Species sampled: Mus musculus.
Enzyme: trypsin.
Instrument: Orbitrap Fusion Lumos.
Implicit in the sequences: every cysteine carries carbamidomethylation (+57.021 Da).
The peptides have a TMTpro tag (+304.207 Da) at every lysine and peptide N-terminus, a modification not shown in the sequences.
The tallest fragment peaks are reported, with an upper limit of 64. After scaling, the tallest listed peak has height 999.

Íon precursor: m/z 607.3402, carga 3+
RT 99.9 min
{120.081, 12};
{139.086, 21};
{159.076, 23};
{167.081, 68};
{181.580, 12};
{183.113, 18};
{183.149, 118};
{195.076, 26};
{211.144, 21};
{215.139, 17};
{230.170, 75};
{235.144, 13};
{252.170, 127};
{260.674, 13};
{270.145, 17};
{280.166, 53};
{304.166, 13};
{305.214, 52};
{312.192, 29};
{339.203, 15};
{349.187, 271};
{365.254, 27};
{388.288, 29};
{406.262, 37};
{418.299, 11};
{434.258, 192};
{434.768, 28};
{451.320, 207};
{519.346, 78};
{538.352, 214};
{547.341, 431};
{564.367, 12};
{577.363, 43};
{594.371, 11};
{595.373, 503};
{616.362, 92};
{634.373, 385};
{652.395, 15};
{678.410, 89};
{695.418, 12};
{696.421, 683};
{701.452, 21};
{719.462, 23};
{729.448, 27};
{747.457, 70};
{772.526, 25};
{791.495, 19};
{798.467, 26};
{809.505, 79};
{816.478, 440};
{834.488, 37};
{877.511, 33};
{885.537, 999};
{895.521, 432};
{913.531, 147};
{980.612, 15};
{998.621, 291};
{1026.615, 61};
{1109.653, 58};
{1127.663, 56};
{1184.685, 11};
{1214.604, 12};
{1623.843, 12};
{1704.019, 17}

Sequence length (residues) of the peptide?
The peptide has 11 residues.

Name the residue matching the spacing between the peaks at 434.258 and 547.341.
Taking the difference yields 113.083, in agreement with leucine or isoleucine (L/I), residue mass 113.084.

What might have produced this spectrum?
- ELSLS(ph)PITGSK: 99%

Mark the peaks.
internal TG = 159.076, internal PI-28 = 183.149, internal PI = 211.144, internal IT = 215.139, y2-18^2 = 260.674, cleaved tag = 305.214, internal PIT = 312.192, a1 = 406.262, b1 = 434.258, y1 = 451.320, a2 = 519.346, y2 = 538.352, b2 = 547.341, y3-18 = 577.363, y3 = 595.373, b3-18 = 616.362, b3 = 634.373, y4-18 = 678.410, y4 = 696.421, a4 = 719.462, b4-18 = 729.448, b4 = 747.457, y5-18 = 791.495, y5 = 809.505, b5-98 = 816.478, b6-98 = 913.531, b7-98 = 1026.615, b8-98 = 1127.663, b9-98 = 1184.685

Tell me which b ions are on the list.
b1, b2, b3 and b4.

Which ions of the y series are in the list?
y1, y2, y3, y4 and y5.

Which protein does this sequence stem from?
Protein Wiz (Wiz, O88286), residues 1366 to 1376.

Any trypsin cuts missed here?
There are none.